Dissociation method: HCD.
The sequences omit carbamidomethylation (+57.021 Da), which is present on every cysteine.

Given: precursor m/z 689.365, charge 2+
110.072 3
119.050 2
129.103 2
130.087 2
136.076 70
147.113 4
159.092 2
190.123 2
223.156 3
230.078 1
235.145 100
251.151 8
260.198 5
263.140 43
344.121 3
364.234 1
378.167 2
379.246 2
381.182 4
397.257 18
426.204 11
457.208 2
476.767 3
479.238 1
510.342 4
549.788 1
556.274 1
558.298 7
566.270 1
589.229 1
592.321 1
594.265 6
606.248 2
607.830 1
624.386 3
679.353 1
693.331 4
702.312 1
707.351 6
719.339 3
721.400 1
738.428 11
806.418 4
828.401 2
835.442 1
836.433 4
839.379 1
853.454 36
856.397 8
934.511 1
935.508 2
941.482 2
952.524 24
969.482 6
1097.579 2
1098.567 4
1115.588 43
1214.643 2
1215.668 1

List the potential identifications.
{"YVYVDNNIHLK": 0.99}

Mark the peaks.
235.145 is a2+ | 136.076 is imm. Y | 263.140 is b2+ | 1115.588 is y9+ | 853.454 is y7+ | 952.524 is y8+ | 397.257 is y3+ | 426.204 is b3+ | 738.428 is y6+ | 251.151 is internal IH | 558.298 is y9++ | 260.198 is y2+ | 147.113 is y1+ | 1098.567 is y9-NH3+ | 836.433 is y7-NH3+ | 510.342 is y4+ | 110.072 is imm. H | 223.156 is internal IH-CO | 624.386 is y5+ | 476.767 is y8++ | 344.121 is internal DNN | 378.167 is internal YVD | 379.246 is y3-H2O+ | 457.208 is internal DNNI | 1097.579 is y9-H2O+ | 130.087 is y1-NH3+ | 129.103 is y1-H2O+ | 835.442 is y7-H2O+ | 549.788 is y9-NH3++ | 479.238 is internal NNIH | 721.400 is y6-NH3+ | 364.234 is internal IHL | 230.078 is internal DN | 934.511 is y8-H2O+ | 607.830 is y10++

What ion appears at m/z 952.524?
The annotation at m/z 952.524 is y8+, which stands for the last 8 residues (VDNNIHLK), charge 1+.